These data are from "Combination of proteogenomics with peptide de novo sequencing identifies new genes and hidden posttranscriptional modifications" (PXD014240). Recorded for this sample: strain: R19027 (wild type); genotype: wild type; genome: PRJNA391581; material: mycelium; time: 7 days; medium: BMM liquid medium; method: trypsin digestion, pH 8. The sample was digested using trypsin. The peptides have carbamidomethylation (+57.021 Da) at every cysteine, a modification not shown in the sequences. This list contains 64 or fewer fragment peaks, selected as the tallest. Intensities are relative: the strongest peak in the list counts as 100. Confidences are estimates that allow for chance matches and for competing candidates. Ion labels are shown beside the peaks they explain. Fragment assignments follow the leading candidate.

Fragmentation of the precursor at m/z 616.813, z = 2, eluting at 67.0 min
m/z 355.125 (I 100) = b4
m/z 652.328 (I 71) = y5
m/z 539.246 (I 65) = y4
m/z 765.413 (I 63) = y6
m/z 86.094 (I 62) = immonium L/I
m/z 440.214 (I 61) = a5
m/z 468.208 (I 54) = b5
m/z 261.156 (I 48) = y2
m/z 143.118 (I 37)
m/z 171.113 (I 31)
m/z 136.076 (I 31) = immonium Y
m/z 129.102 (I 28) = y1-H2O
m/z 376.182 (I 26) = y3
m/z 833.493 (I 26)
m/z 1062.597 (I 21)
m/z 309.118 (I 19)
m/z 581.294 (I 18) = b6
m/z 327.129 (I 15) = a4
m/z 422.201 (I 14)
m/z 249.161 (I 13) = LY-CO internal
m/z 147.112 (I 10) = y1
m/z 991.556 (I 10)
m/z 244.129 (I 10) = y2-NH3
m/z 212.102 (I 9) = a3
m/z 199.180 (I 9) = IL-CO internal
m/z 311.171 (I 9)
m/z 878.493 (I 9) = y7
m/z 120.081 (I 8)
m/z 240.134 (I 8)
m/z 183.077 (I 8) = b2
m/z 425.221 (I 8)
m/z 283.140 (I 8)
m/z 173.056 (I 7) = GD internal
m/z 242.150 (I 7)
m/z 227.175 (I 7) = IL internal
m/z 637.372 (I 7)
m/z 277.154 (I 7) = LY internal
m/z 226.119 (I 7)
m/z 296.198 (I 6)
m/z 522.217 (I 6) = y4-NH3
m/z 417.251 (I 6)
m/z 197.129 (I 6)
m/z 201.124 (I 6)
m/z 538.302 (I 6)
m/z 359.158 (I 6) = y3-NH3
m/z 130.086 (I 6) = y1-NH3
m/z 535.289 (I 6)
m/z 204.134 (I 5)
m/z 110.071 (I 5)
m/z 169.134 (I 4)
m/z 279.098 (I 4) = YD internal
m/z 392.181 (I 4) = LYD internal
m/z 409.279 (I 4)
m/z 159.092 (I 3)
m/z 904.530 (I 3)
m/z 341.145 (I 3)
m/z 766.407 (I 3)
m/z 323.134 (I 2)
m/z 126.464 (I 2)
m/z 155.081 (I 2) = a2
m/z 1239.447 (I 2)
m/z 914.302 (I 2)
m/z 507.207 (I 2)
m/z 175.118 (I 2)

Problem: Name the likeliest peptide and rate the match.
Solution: (-17.03)-QAGDILLYDNK
Match probability: 99%
Further peaks fit a co-eluting peptide: AVASAPVVLFMK (2+, m/z 616.86): 171.113 [b2], 242.150 [b3], 425.221 [y3], 538.302 [y4], 637.372 [y5], 833.493 [y7], 904.530 [y8], 1062.597 [y10]